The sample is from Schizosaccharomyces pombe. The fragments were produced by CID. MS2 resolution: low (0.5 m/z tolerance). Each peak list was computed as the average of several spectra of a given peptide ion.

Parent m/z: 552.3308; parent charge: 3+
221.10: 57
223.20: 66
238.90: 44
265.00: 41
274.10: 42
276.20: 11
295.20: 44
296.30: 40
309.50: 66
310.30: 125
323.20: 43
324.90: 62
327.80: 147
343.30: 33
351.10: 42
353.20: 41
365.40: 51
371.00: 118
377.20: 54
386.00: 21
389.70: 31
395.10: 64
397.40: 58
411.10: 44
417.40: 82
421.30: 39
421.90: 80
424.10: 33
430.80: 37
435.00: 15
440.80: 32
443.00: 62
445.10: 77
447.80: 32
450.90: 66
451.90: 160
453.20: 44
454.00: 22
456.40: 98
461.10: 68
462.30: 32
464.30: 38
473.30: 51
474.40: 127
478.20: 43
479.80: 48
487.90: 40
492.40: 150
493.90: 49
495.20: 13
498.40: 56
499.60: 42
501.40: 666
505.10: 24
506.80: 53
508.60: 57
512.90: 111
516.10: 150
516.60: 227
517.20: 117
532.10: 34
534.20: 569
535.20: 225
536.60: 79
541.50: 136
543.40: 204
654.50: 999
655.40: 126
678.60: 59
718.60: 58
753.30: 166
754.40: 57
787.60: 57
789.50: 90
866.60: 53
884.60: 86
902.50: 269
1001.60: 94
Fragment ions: y2+ +EK (276.20), y6+ (654.50), y6++ (327.80), y7+ +V (753.30), y8+ +L (866.60), b8+ (789.50), b9+ +L (902.50), b9++ (451.90), b10+ +V (1001.60), b10++ (501.40), b9-H2O+ (884.60), b10-H2O++ (492.40), y10-H2O++ or y10-NH3++ (534.20), y6+ isotope (655.40), y7+ isotope (754.40)
Likeliest peptide: ITGSVLFALVPPALEK (prob. 90%)
Modifications: none
Calculated monoisotopic mass: 1653.9705 Da
Intensity explained: 47%
Organism: Schizosaccharomyces pombe